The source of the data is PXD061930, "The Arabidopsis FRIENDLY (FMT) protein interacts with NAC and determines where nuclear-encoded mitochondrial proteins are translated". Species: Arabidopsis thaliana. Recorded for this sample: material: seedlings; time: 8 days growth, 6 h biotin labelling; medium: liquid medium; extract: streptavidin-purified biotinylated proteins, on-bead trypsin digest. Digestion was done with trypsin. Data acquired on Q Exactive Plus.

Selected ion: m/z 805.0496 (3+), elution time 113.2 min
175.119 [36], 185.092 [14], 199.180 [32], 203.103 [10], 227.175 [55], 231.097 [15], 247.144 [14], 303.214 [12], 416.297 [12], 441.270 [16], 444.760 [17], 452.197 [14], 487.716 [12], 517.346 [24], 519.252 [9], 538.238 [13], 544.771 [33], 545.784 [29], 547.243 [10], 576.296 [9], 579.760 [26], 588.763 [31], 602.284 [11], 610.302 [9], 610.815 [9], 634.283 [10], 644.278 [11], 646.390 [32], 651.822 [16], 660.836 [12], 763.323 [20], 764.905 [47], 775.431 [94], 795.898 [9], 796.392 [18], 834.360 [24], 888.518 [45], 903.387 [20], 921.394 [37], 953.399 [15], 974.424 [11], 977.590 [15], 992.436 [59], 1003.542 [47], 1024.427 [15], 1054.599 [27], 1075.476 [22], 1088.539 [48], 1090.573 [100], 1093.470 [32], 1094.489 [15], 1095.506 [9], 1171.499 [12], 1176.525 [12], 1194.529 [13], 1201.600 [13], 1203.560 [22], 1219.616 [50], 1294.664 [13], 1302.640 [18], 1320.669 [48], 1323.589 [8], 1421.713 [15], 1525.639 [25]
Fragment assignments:
* 175.119 = y1 +R
* 303.214 = y2 +K
* 416.297 = y3 +L
* 517.346 = y4 +T
* 646.390 = y5 +E
* 775.431 = y6 +E
* 888.518 = y7 +I
* 444.760 = y7^2
* 1003.542 = y8 +D
* 1090.573 = y9 +S
* 545.784 = y9^2
* 1219.616 = y10 +E
* 610.302 = y10^2
* 1320.669 = y11 +T
* 660.836 = y11^2
* 1421.713 = y12 +T
* 519.252 = b5
* 634.283 = b6 +D
* 763.323 = b7 +E
* 834.360 = b8 +A
* 921.394 = b9 +S
* 992.436 = b10 +A
* 1093.470 = b11 +T
* 547.243 = b11^2
* 1194.529 = b12 +T
* 1323.589 = b13 +E
* 1525.639 = b15 +SD
* 1201.600 = y10-H2O
* 1302.640 = y11-H2O
* 651.822 = y11-H2O^2
* 903.387 = b9-H2O
* 452.197 = b9-H2O^2
* 974.424 = b10-H2O
* 487.716 = b10-H2O^2
* 1075.476 = b11-H2O
* 538.238 = b11-H2O^2
* 1176.525 = b12-H2O
* 588.763 = b12-H2O^2
* 185.092 = internal TT-H2O
* 203.103 = internal TT
* 231.097 = internal TE
Candidate sequences:
  KGDFADEASATTESDIEETLKR [99%]
PTMs: none; Mass error: -0.9 ppm; Backbone bonds with an ion: 17 of 21; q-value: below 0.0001; Neutral mass: 2412.127 Da